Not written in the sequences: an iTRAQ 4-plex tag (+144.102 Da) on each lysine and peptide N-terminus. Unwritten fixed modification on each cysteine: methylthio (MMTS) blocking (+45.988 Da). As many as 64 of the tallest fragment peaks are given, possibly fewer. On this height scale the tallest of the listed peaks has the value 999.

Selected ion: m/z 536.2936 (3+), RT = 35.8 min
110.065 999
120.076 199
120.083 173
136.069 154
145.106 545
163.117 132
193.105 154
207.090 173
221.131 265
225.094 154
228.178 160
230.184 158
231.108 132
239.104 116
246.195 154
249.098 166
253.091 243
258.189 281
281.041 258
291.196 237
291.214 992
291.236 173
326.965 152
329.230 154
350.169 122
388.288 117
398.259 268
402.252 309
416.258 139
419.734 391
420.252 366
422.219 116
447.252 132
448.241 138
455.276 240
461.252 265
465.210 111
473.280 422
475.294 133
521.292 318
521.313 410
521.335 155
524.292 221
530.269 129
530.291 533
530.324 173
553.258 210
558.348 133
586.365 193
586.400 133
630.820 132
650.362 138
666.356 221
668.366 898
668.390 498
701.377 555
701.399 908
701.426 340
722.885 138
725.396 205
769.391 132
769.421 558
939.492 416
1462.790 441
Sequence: LASGLDHTFTEK
Probability: 99%
PTMs: only the fixed ones | Error: -1.0 ppm | Share of listed intensity explained: 48% | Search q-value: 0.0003 | Residues the ladder does not order: none
What each peak is: 120.083 = imm(F); 253.091 = internal DH; 258.189 = b1; 291.214 = y1; 329.230 = b2; 350.169 = internal TFT; 398.259 = b3-H2O; 402.252 = y2-H2O; 416.258 = b3; 419.734 = b7++; 420.252 = y2; 455.276 = b4-H2O; 461.252 = b8-H2O++; 473.280 = b4; 521.313 = y3; 530.291 = parent-H2O+++; 586.365 = b5; 630.820 = y10-H2O++; 650.362 = y4-H2O; 668.366 = y4; 701.399 = b6; 769.421 = y5; 939.492 = b8

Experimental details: This one is from Arabidopsis thaliana. The study searched for proteins downstream of the ubiquitin-conjugating enzyme PHO2 in Arabidopsis roots. It used iTRAQ-labelled quantitative membrane proteomics, comparing wild type and the pho2 mutant under two phosphate growth conditions, with SCX-fractionated replicate sets. Conditions of this sample: material: root; fraction: SCX fraction 48. For digestion, trypsin was used. Mass spectrometer used: TripleTOF 5600.